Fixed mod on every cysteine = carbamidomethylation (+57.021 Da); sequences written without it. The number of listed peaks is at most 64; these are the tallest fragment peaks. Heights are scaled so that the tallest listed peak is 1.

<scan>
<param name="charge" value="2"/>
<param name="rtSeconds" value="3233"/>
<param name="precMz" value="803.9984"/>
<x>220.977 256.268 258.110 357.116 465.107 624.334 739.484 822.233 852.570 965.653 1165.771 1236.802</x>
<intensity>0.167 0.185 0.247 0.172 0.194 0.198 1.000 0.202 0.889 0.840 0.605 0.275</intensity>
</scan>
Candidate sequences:
1. ADALASLLIGALILPR | 90%
Calculated monoisotopic mass: 1605.9818 Da
Explained intensity: 82%
Cleavages seen: 6 of 15
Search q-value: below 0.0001
Source protein: Cobalt-zinc-cadmium resistance protein CzcD (czcD, A0A0D8FXK2)
Taxon: Ferrimicrobium acidiphilum
Observed mass: 1605.982 Da
Matched peaks:
739.48	y7
852.57	y8
965.65	y9
1165.77	y11
1236.80	y12
258.11	b3
624.33	b7-18

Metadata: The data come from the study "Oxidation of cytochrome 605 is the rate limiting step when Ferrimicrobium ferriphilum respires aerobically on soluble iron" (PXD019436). The material is from Ferrimicrobium acidiphilum DSM 19497. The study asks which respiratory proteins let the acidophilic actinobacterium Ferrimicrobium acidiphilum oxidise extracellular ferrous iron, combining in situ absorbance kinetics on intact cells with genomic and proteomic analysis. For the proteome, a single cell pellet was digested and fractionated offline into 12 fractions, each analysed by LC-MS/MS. Sample conditions: strain: DSM 19497; material: cells. Proteins were proteolysed with trypsin. How were the spectra acquired? On Orbitrap Fusion, using HCD.